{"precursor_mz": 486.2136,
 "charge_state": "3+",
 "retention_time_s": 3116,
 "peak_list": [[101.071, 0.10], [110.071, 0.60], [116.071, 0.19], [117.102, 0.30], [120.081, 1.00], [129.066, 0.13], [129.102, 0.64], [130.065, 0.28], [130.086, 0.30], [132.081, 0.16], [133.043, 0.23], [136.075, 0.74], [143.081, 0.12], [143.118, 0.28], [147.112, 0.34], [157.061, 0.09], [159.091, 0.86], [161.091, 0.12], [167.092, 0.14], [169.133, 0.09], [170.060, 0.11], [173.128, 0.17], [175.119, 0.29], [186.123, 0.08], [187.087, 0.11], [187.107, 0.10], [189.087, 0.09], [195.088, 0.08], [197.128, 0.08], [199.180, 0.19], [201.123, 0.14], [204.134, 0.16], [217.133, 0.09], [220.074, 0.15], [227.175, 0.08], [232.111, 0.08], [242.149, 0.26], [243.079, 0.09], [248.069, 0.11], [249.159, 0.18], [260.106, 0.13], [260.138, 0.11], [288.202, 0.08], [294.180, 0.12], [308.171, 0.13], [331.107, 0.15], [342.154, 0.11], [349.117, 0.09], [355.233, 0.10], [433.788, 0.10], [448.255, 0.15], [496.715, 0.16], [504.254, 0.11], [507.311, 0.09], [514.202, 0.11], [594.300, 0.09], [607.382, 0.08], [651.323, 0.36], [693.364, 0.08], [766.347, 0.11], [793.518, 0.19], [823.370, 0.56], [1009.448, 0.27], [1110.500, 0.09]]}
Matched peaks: 147.112 = y1; 504.254 = y3; 651.323 = y4; 766.347 = y5; 823.370 = y6; 1009.448 = y7; 1110.500 = y8; 260.106 = b2; 129.102 = y1-H2O; 130.086 = y1-NH3; 496.715 = y7-NH3++; 232.111 = a2; 161.091 = int. ST-CO; 189.087 = int. ST; 220.074 = int. C(+57.02)S-CO; 248.069 = int. C(+57.02)S; 331.107 = int. C(+57.02)ST-H2O; 342.154 = int. FH(+57.02); 349.117 = int. C(+57.02)ST; 514.202 = int. GDFH(+57.02); 110.071 = imm H; 120.081 = imm F; 133.043 = imm C(cam); 136.075 = imm Y; 159.091 = imm W
Peptide call: VC(+57.02)STWGDFH(+57.02)YK
Confidence: favoured
Precursor neutral mass: 1455.619 Da

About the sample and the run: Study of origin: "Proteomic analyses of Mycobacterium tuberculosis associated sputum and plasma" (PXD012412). The study's record names Mycobacterium tuberculosis and Homo sapiens. The sample: extract: FASP tryptic digest. Digestion: trypsin. Note that the data were acquired on Q Exactive with HCD fragmentation.